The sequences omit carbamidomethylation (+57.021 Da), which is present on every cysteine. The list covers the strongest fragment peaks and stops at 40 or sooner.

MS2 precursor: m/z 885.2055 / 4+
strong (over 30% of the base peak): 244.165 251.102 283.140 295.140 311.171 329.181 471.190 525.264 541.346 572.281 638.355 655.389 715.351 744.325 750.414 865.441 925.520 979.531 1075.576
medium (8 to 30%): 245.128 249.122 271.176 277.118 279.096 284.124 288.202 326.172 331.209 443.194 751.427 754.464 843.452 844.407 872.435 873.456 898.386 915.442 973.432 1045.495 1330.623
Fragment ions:
y3 +GVR 331.209
y5 +PI 541.346
y5 2+ 271.176
y6 +N 655.389
y7 +V 754.464
y9 +GN 925.520
y23 3+ 865.441
y6-NH3 638.355
internal VNP 311.171
internal DPL 326.172
Leading candidate: ILLTSTSEVYGDPLVHPQPESYWGNVNPIGVR
Confidence: 0.60
Close rivals: something else (0.40)
Neutral mass: 3536.793 Da

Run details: Digestion protease: trypsin. Tandem mass spectra were obtained by HCD.